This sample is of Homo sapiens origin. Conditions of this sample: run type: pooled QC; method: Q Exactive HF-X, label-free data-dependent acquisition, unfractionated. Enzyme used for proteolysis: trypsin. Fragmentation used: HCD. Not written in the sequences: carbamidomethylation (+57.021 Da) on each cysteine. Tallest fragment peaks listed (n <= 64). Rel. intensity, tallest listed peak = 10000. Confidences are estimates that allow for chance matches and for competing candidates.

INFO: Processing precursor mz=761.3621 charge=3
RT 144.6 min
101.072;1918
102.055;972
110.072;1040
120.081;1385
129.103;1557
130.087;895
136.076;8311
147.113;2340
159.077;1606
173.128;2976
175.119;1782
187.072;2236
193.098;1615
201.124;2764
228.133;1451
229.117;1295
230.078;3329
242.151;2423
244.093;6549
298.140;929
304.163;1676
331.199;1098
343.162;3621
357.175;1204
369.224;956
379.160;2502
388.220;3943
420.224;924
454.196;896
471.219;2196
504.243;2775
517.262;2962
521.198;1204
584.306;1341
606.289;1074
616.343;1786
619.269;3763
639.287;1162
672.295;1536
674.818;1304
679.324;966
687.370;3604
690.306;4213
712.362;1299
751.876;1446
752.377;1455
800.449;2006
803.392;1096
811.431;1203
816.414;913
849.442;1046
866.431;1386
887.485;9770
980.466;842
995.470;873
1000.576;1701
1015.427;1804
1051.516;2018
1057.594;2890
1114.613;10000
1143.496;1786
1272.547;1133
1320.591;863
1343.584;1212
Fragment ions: 690.306: y6, 619.269: y5, 343.162: b3, 230.078: b2, 504.243: y4, 471.219: b4, 101.072: imm. Q, 1015.427: y9, 1143.496: y10, 175.119: y1, 304.163: y2, 672.295: y12++, 584.306: b5, 712.362: b6, 1343.584: y12, 357.175: internal-DLQ, 811.431: b7, 1272.547: y11, 803.392: y7, 102.055: imm. E, 454.196: b4-NH3
Interpretation: NDLQLQVQAEQDN[-17.0265]LADAEER (0.35); alternatively another sequence or form (0.65)
Observed mass: 2281.064 Da